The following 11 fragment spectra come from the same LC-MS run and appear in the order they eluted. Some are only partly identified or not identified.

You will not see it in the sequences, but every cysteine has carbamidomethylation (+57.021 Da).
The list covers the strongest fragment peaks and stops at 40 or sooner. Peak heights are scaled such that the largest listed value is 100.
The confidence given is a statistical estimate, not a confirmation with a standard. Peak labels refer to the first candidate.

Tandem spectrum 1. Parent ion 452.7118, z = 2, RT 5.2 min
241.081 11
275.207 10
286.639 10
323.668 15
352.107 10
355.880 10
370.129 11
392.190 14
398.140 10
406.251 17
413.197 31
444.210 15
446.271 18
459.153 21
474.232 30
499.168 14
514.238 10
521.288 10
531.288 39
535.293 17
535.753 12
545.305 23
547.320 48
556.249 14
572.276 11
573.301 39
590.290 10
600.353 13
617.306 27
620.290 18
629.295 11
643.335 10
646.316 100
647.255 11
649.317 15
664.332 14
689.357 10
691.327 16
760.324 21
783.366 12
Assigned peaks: 646.316 [y5-18] | 406.251 [y3] | 535.293 [y4] | 323.668 [y5-18^2] | 499.168 [b4] | 664.332 [y5] | 241.081 [b2] | 370.129 [b3] | 275.207 [y2] | 352.107 [b3-18]
Best candidate: (-17.03)-QEEEMKK
P(correct): 0.50
Runners-up: -

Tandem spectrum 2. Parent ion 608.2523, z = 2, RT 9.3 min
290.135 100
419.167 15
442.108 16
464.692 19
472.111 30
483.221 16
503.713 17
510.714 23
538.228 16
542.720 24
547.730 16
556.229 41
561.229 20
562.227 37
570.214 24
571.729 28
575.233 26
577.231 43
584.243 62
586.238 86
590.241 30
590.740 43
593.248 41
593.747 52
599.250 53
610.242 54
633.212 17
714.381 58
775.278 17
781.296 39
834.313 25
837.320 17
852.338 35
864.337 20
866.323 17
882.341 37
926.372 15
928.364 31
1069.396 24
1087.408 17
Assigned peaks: none
Best candidate: no confident match

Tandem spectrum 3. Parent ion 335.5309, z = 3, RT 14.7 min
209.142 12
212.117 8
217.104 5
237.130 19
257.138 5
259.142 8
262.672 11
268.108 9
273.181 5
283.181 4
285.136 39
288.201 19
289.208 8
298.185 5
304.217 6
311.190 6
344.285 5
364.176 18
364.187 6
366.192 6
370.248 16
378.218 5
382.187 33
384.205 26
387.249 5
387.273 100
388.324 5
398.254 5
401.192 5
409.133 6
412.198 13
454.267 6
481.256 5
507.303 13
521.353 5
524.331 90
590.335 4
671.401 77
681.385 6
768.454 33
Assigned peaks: none
Best candidate: unassigned

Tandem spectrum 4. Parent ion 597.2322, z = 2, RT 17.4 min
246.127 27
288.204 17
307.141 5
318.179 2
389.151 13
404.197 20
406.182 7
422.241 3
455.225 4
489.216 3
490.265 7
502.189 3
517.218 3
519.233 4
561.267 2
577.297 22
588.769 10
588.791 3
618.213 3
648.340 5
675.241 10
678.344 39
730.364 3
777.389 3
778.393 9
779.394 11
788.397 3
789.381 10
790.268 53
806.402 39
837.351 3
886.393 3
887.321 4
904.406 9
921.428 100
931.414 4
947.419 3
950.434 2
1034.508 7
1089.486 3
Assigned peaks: 790.268 [b6] | 404.197 [y3] | 675.241 [b5] | 307.141 [y2] | 887.321 [b7] | 502.189 [internal DRDD]
Best candidate: (+42.01)-MDRDDDPCK
P(correct): 0.50
Runners-up: -

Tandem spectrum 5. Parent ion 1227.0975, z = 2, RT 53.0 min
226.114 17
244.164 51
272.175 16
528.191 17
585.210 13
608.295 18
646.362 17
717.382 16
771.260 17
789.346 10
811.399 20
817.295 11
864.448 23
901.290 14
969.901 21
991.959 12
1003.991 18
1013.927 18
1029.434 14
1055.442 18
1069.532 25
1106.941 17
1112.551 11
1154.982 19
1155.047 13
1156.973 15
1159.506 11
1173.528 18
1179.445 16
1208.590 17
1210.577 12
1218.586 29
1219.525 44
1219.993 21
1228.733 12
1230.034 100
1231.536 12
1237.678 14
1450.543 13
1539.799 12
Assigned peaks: none
Best candidate: no confident match

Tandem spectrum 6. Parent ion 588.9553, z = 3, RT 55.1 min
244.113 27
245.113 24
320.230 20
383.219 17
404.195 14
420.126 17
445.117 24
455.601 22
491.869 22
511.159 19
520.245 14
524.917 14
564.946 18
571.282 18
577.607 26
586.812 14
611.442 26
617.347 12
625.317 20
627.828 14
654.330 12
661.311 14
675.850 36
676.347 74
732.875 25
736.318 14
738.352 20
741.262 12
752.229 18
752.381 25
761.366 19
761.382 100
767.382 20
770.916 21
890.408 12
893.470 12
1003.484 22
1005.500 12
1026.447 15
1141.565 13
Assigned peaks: 761.382 [y13^2] | 675.850 [y11^2] | 244.113 [b2] | 732.875 [y12^2] | 752.381 [y13-18^2] | 1003.484 [y8] | 625.317 [b6] | 890.408 [y7]
Best candidate: GWGNPLHLQELCANR
P(correct): 0.60
Runners-up: -

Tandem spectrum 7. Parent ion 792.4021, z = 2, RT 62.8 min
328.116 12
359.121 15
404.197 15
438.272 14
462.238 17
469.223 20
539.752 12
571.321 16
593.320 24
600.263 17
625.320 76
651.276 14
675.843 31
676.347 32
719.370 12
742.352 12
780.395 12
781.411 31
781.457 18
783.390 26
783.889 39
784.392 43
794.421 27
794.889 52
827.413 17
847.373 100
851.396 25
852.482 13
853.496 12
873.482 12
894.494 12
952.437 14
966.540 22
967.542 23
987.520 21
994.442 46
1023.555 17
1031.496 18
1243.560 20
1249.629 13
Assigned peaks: none
Best candidate: unassigned

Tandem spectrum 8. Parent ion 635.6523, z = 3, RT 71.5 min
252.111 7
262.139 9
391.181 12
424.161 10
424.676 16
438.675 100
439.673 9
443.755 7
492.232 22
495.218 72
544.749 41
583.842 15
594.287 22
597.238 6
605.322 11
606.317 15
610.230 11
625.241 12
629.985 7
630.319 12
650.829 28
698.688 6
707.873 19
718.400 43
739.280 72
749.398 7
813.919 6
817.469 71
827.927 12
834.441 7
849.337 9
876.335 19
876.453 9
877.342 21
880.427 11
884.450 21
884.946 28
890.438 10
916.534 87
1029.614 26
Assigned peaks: 817.469 [y7] | 718.400 [y6] | 544.749 [b9^2] | 650.829 [b11^2] | 594.287 [b10^2] | 630.319 [p-17^3 isotope] | 605.322 [y5] | 629.985 [p-17^3]
Best candidate: EGRKNCVDEVISEELK
P(correct): 0.60
Runners-up: -

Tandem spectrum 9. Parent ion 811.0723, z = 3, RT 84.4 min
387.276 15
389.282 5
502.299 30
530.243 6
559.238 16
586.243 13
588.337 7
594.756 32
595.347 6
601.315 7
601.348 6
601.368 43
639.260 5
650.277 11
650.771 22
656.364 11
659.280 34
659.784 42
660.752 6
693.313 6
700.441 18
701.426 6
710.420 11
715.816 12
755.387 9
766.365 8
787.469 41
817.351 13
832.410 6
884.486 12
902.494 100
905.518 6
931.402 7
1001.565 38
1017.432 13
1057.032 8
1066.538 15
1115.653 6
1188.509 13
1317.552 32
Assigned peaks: none
Best candidate: none found

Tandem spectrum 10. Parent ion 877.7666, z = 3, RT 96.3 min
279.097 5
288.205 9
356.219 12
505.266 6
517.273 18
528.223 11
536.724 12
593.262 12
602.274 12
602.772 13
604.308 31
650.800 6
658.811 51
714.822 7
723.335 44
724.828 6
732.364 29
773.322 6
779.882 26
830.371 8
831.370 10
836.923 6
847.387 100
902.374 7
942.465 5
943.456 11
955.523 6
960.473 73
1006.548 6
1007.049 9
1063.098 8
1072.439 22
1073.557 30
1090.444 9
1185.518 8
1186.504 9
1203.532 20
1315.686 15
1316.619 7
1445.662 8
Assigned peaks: 960.473 [y8] | 658.811 [b11^2] | 1073.557 [y9] | 779.882 [b13^2] | 1315.686 [y11] | 356.219 [internal LEI] | 943.456 [y8-17] | 288.205 [y2] | 1316.619 [b11] | 942.465 [y8-18]
Best candidate: IDAM(+15.99)QNIEQRTLEIESDNNILR
P(correct): 0.55
Runners-up: -

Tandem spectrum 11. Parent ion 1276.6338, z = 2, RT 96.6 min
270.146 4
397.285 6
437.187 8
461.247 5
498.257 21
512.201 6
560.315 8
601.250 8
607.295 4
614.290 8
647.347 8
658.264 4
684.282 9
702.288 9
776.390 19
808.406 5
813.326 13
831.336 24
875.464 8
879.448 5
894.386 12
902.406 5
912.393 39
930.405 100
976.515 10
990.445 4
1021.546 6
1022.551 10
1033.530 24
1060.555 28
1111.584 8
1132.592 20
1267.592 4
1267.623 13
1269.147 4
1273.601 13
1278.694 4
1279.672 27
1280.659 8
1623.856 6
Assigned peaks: none
Best candidate: no confident match

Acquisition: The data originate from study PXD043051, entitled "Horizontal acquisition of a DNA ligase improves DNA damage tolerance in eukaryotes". Sample from Adineta vaga. Conditions of this sample: material: whole animal soluble protein extract. The proteins underwent trypsin digestion. Measurements were performed with timsTOF Pro as the instrument.